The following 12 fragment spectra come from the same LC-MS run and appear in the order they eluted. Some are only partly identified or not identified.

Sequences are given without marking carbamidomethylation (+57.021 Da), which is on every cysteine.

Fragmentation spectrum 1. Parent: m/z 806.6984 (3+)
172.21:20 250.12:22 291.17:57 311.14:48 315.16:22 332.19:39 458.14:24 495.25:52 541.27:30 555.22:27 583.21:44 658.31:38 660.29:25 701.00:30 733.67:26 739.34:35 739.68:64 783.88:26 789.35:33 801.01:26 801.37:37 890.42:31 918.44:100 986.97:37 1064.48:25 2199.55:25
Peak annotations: 291.17 is y3 +GSK, 541.27 is y9^2+, 783.88 is y13^2+, 918.44 is y16^2+ +GPD, 986.97 is y17^2+ +H, 701.00 is y19^3+ +GA, 739.34 is y20^3+ +D, 583.21 is b6, 1064.48 is b19^2+, 660.29 is b13-H2O^2+, 555.22 is a6, 801.01 is p-NH3^3+, 739.68 is y20^3+ isotope
Peptide call: SDDGAHGPDEKLDRDNYIQ(deam)GSK - 30%; or SDDGAHGPDEKLDRDN(deam)YIQGSK - 25%
The fragments leave the site open.

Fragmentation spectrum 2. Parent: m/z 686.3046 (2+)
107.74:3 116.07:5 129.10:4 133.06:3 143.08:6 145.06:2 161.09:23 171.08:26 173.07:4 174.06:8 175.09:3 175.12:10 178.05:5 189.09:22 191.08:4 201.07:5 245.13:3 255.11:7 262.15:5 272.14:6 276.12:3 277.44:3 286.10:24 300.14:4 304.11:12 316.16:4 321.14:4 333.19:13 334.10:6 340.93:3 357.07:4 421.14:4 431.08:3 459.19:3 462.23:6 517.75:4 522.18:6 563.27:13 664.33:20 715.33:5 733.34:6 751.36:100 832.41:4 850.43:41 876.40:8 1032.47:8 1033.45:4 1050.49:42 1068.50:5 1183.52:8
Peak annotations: 175.12 is y1 +R, 262.15 is y2 +S, 333.19 is y3 +A, 462.23 is y4 +E, 563.27 is y5 +T, 664.33 is y6 +T, 751.36 is y7 +S, 850.43 is y8 +V, 1068.50 is y9 +W(diox), 1183.52 is y10 +D, 189.09 is b2 +TS, 304.11 is b3 +D, 522.18 is b4 +W(diox), 245.13 is y2-NH3, 316.16 is y3-NH3, 733.34 is y7-H2O, 832.41 is y8-H2O, 1050.49 is y9-H2O, 171.08 is b2-H2O, 286.10 is b3-H2O, 161.09 is a2, 276.12 is a3, 334.10 is int(DW(diox)), 421.14 is int(SDW(diox))
Peptide call: TSDW(diox)VSTTEASR - 90%

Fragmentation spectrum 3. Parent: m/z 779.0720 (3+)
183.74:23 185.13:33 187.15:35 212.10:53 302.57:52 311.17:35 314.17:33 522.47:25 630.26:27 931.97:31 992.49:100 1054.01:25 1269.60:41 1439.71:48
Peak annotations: 992.49 is y9, 1269.60 is y11 +NY, 1439.71 is y13 +AV, 931.97 is y17^2+, 185.13 is b2 +AL, 314.17 is b3 +E, 212.10 is int(PN), 311.17 is int(PNV)
Peptide call: ALEASPNVIAVNYPGIDSHPNR via the M+1 peak - 90%

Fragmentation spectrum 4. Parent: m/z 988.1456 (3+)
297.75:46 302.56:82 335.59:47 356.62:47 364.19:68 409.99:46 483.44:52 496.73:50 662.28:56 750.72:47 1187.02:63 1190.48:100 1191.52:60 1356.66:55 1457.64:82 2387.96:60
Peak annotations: 662.28 is y5, 1190.48 is y11, 1457.64 is y14 +GPL, 364.19 is b3 +SYL
Peptide call: SYLLLHDQPDLAHGPLPSASADNDEER via the M+2 peak - 60%

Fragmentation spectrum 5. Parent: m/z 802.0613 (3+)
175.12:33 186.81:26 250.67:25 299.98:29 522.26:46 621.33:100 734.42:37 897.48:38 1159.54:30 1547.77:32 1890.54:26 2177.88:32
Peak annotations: 175.12 is y1 +R, 522.26 is y4 +YPS, 621.33 is y5 +V, 734.42 is y6 +I, 897.48 is y7 +Y
Peptide call: NADNVDKVMEKFDYIVYPSR via the M+1 peak - 85%

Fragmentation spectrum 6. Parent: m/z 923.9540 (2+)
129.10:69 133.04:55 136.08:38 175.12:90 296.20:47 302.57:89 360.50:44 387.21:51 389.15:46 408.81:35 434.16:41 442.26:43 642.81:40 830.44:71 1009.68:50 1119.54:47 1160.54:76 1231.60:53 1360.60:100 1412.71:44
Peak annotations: 175.12 is y1 +R, 830.44 is y7, 1160.54 is y10 +TND, 1231.60 is y11 +A, 387.21 is b3 +ILC, 389.15 is int(CVE), 133.04 is immonium C(cam)
Peptide call: ILCVEATNDGLQLEDR via the M+1 peak - 90%

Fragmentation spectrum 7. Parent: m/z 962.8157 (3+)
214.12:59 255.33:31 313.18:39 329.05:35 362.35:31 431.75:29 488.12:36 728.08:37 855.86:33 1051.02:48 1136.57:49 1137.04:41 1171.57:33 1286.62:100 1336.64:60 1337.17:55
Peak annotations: 1051.02 is y17^2+, 1171.57 is y20^2+ +AGL, 1286.62 is y22^2+ +TE, 214.12 is b2 +NV, 313.18 is b3 +V
Peptide call: NVVTEAGLFAIKDYRDAINQDDFNR via the M+2 peak - 60%

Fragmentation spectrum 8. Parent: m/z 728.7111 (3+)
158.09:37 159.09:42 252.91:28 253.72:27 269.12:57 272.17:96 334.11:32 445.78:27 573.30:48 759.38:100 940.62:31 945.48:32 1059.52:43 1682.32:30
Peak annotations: 272.17 is y2 +PR, 573.30 is y5 +TAE, 759.38 is y6 +W, 945.48 is y8 +SV, 269.12 is b3-H2O, 158.09 is a2, 159.09 is immonium W
Peptide call: NATLAAIKEYYSVWTAEPR via the M+1 peak - 60%

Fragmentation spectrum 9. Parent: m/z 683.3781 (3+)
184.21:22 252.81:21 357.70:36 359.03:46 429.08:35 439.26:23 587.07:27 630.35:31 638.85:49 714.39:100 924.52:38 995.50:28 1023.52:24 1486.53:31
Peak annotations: 714.39 is y8, 357.70 is y8^2+, 924.52 is y10 +PL, 638.85 is y14^2+, 630.35 is y14-NH3^2+
Peptide call: SNITELLPPGTPLPGAAATAR via the M+1 peak - 60%

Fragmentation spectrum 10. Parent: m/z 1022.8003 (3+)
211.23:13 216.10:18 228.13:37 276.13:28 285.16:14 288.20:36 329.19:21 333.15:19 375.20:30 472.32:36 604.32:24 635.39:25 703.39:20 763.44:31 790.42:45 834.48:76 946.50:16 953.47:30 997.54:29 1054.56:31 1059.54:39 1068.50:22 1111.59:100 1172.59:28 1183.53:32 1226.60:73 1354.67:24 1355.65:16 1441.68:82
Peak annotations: 288.20 is y2 +LR, 472.32 is y4 +AL, 635.39 is y5 +Y, 763.44 is y6 +Q, 834.48 is y7 +A, 997.54 is y8 +Y, 1054.56 is y9 +G, 1111.59 is y10 +G, 1226.60 is y11 +D, 1354.67 is y12 +Q, 1441.68 is y13 +S, 333.15 is b3 +GQF, 1068.50 is y20-H2O^2+, 216.10 is int(SQ), 276.13 is int(QF)
Peptide call: GQFQYCENEAIN(deam)GLSQDGGYAQYALLR - 70%; or GQFQYCEN(deam)EAINGLSQDGGYAQYALLR - 15%

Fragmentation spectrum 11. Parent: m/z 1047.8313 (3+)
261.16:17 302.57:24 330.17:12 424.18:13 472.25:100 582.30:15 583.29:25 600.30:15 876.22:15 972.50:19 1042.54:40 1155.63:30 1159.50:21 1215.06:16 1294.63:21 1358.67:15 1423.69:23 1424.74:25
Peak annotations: 261.16 is y3 +GGK, 472.25 is y5 +PN, 600.30 is y6 +Q, 1042.54 is y10, 1155.63 is y11 +I, 583.29 is y6-NH3
Peptide call: SLGPYDYIM(ox)TASGDAN(deam)GANAISEILQPNGGK - 30%; or SLGPYDYIM(ox)TASGDANGANAISEILQPNGGK via the M+1 peak - 20%; or SLGPYDYIM(ox)TASGDANGAN(deam)AISEILQPNGGK - 5%
Either deamidation, or the instrument picked a heavier isotope.

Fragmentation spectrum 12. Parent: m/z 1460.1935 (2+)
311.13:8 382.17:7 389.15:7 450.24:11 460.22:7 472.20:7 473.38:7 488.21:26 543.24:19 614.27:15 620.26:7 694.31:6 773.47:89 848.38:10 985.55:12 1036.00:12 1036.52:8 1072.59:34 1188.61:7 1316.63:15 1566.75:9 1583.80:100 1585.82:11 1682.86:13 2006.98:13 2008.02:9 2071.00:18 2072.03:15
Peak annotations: 450.24 is y3 +QFR, 773.47 is y6 +PLL, 985.55 is y8 +PD, 1072.59 is y9 +S, 1316.63 is y11 +ED, 1583.80 is y14 +PGI, 1682.86 is y15 +V, 2071.00 is y19, 1036.00 is y19^2+, 472.20 is b4, 543.24 is b5 +A, 614.27 is b6 +A, 848.38 is b8 +FS, 1566.75 is y14-NH3, 389.15 is int(PGSM(ox)), 488.21 is int(PGSM(ox)V)
Peptide call: DVEQAAFSPGSM(ox)VPGIEDSPDPLLQFR via the M+1 peak - 60%; or DVEQAAFSP(ox)GSMVPGIEDSPDPLLQFR via the M+1 peak - 30%
The fragments leave the site open.

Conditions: The sample material stems from Aspergillus brasiliensis CBS 101740. Recorded for this sample: strain: CBS 101740; material: conidia; treatment: untreated control; dose: 0 J/cm2. Protein digestion was performed with trypsin. Data acquired on Q Exactive HF.